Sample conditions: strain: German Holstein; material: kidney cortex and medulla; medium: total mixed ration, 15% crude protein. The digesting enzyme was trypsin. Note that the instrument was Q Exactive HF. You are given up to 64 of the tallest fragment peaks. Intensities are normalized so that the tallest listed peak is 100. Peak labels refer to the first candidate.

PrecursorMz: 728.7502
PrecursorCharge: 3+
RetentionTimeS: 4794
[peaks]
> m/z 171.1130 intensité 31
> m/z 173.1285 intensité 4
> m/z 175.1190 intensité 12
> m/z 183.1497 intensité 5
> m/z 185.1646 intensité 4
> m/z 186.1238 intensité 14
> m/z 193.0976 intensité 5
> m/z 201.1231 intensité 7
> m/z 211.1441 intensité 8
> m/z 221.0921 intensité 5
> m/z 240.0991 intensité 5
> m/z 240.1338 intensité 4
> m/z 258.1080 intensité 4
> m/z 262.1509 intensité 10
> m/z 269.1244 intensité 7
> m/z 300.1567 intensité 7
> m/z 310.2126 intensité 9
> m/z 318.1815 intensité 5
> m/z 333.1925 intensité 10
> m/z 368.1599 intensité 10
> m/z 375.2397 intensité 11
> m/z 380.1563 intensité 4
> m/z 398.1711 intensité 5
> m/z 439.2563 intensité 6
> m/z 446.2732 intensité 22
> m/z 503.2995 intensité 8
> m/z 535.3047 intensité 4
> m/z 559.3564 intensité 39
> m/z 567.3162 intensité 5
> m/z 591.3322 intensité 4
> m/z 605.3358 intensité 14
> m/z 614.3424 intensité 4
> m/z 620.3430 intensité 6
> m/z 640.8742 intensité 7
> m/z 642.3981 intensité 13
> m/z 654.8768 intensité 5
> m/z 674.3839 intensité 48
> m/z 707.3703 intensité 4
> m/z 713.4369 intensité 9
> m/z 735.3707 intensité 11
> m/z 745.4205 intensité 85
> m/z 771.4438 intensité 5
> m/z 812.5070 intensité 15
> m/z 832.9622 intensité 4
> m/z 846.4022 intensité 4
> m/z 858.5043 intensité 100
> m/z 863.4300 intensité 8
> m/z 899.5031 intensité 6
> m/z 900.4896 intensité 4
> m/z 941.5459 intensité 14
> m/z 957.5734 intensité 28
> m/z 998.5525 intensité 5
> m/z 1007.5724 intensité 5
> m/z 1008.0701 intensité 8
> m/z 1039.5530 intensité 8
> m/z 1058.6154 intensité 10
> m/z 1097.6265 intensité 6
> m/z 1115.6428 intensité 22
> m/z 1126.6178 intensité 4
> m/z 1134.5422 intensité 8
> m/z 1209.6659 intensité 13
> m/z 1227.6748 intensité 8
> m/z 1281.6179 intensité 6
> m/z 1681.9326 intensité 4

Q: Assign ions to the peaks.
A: 171.1130 [b2]; 173.1285 [TV-CO internal]; 175.1190 [y1]; 183.1497 [PL-CO internal]; 186.1238 [GK internal]; 201.1231 [TV internal]; 211.1441 [PL internal]; 240.0991 [EQ-H2O internal]; 258.1080 [EQ internal]; 262.1509 [y2]; 300.1567 [LAD internal]; 310.2126 [PLV internal]; 318.1815 [b3]; 333.1925 [FGK internal]; 375.2397 [y3]; 439.2563 [PLVE internal]; 446.2732 [y4]; 503.2995 [b5]; 535.3047 [b10²⁺]; 559.3564 [y5]; 567.3162 [PLVEQ internal]; 605.3358 [b12-H2O²⁺]; 614.3424 [b12²⁺]; 674.3839 [y6]; 713.4369 [b7]; 745.4205 [y7]; 812.5070 [b8]; 832.9622 [y16-NH3²⁺]; 858.5043 [y8]; 941.5459 [b9]; 957.5734 [y9]; 1007.5724 [y19²⁺]; 1008.0701 [y19²⁺ isotope]; 1058.6154 [y10]; 1097.6265 [y11-H2O]; 1115.6428 [y11]; 1126.6178 [b11]; 1209.6659 [b12-H2O]; 1227.6748 [b12]

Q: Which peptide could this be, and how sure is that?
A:
1. VAFGKPLVEQGTVLADIALSR: 99%
Another precursor seems to contribute: GYFIQPTVFGDVQDGMTIAK (3+, m/z 729.70): 221.0921 [b2]; 368.1599 [b3]; 620.3430 [y6]; 735.3707 [y7]; 863.4300 [y8]; 1134.5422 [y11]; 1281.6179 [y12]